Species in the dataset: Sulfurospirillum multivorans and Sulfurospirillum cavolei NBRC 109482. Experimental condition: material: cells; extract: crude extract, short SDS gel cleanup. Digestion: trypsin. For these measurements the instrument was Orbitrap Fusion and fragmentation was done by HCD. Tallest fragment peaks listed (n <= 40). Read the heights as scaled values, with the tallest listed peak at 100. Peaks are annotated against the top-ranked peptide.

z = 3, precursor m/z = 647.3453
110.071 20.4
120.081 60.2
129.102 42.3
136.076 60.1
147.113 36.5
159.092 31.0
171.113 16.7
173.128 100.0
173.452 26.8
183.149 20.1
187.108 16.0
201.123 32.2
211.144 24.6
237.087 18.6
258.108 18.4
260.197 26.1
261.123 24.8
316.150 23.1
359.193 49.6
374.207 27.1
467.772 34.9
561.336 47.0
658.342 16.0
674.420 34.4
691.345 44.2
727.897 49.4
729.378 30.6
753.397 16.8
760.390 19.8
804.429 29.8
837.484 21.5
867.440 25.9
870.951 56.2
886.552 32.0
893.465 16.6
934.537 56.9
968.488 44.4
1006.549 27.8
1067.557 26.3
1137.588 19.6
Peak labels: 147.113 -> y1 | 260.197 -> y2 | 753.397 -> y6 | 867.440 -> y7 | 968.488 -> y8 | 1067.557 -> y9 | 316.150 -> b3 | 760.390 -> b7 | 129.102 -> y1-H2O | 804.429 -> y14-NH3^2 | 374.207 -> internal-PLY | 136.076 -> imm. Y
Peptide call: SDLAPLYIVTNGC(+57.02)YIIK
Match confidence: firm
PTMs: carbamidomethylation on C13 | Calculated monoisotopic mass: 1939.0125 Da | Matched intensity: 29% | Cleavages seen: 8 of 16 | Protein match: Glycosyltransferase (SMUL_2555, A0AA86E3G5) | Residues: 149-165 | Precursor neutral mass: 1939.014 Da | Order not shown by the fragments: S1-L3, A4-Y7, G12-I15